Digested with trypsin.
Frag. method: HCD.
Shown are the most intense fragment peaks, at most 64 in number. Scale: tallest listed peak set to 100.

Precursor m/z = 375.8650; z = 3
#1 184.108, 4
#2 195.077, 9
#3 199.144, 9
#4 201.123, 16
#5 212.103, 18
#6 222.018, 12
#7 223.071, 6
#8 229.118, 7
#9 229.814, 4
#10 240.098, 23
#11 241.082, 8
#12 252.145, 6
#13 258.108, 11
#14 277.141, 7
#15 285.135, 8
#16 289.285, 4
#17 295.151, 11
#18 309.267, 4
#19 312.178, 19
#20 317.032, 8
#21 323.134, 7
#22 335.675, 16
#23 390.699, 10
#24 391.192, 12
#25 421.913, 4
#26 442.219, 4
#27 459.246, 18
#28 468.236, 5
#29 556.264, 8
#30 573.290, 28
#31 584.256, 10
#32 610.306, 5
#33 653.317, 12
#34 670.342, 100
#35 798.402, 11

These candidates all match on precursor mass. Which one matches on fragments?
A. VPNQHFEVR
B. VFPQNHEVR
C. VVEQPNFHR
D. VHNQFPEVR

C, that is, VVEQPNFHR.

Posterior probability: 99%
Assigned peaks:
  670.342 y5
  573.290 y4
  240.098 internal EQ-18
  312.178 y2
  212.103 internal PN
  459.246 y3
  201.123 internal VE-28
  335.675 y5^2+
  653.317 y5-17
  391.192 y6-17^2+
  258.108 internal EQ
  798.402 y6
  295.151 y2-17
  199.144 b2
  285.135 internal FH
  556.264 y4-17
  229.118 internal VE
  442.219 y3-17
  184.108 internal PN-28